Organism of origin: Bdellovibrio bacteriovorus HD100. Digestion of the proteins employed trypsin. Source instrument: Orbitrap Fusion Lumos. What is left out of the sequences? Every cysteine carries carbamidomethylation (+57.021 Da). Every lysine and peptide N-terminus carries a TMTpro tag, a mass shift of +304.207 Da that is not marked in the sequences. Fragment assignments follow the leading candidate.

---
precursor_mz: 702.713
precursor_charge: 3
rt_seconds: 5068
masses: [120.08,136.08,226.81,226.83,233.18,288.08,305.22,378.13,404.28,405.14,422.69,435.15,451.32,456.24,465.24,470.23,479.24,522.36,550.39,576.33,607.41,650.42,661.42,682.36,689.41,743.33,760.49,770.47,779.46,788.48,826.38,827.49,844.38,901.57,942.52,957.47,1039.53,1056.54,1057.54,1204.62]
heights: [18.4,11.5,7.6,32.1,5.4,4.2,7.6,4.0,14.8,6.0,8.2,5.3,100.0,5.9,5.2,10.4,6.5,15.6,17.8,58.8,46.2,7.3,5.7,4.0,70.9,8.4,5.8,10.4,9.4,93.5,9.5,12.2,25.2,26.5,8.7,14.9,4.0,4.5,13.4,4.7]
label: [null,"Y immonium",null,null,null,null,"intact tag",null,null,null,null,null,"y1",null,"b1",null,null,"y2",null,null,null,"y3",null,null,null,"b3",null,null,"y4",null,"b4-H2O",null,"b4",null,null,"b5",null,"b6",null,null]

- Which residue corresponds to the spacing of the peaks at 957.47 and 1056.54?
  The spacing of 99.07 matches valine (V), whose residue mass is 99.07.

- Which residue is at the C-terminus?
  K (lysine).

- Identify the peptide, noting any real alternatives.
  CYDTIVSAIEQAK (prob. 90%)

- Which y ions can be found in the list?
  y1, y2, y3 and y4.

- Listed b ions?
  b1, b3, b4, b5 and b6.

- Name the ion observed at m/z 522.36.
  m/z 522.36 is assigned as y2, that is, the last 2 residues (AK), charge 1+.